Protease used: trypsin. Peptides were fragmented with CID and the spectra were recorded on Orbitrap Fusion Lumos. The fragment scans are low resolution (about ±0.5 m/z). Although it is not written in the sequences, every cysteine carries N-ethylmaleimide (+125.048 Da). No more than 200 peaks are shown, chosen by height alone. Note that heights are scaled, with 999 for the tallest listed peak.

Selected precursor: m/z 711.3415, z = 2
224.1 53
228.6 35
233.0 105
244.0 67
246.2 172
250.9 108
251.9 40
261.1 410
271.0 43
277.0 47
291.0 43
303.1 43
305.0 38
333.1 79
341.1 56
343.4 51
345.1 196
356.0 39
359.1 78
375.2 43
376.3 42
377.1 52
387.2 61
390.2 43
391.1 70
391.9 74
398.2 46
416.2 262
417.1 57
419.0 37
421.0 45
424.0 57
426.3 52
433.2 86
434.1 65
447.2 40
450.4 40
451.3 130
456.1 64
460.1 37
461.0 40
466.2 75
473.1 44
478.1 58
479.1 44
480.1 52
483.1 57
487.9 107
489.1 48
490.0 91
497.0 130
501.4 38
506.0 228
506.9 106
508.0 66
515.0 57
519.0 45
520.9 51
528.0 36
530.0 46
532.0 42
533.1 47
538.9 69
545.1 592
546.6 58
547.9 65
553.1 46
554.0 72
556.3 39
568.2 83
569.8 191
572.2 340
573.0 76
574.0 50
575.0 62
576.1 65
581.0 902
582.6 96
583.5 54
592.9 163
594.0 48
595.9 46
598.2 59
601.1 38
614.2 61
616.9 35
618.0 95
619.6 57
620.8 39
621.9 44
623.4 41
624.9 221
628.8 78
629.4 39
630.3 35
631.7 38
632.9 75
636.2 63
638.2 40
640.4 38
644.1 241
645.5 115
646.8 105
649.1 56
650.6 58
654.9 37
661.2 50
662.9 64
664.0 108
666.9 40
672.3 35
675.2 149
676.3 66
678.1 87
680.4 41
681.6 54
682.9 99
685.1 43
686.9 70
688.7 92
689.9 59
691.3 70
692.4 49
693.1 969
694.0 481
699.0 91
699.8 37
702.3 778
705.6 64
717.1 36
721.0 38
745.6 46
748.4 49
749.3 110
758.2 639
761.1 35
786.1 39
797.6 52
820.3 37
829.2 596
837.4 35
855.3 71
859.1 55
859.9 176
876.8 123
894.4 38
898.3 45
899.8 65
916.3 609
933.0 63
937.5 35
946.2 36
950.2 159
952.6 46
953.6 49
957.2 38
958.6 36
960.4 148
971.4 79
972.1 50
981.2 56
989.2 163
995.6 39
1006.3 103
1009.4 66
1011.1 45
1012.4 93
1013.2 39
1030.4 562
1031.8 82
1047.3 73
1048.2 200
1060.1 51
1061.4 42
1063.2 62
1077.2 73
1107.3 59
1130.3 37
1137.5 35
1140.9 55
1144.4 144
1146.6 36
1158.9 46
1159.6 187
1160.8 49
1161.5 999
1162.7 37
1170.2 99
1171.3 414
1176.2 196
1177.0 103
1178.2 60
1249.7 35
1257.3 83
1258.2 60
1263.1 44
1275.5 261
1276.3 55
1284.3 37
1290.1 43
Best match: MEMNSANVEAVVK (99%)
Theoretical neutral mass: 1420.6690 Da | Error: -0.4 ppm | Bonds covered: 11 of 12 | Neutral mass: 1420.668 Da | Residues the ladder does not order: M1-E2
Peak annotations: y2+ = 246.2, y3+ = 345.1, y4+ = 416.2, y5+ = 545.1, y6+ = 644.1, y7+ = 758.2, y8+ = 829.2, y9+ = 916.3, y10+ = 1030.4, y11+ = 1161.5, y11++ = 581.0, b2+ = 261.1, b3+ = 391.9, b4+ = 506.0, b5+ = 592.9, b6+ = 664.0, b9+ = 1006.3, b10+ = 1077.2, b11+ = 1176.2, b12+ = 1275.5, y10-H2O+ = 1012.4, y11-NH3+ = 1144.4, b4-H2O+ = 487.9, b5-H2O+ = 575.0, b5-NH3+ = 576.1, b9-NH3+ = 989.2, b12-H2O+ = 1257.3, a2+ = 233.0, parent-H2O++ = 702.3, y4+ M+1 = 417.1, b5+ M+1 = 594.0, y10-H2O+ M+1 = 1013.2, b12-H2O+ M+1 = 1258.2, b12+ M+1 = 1276.3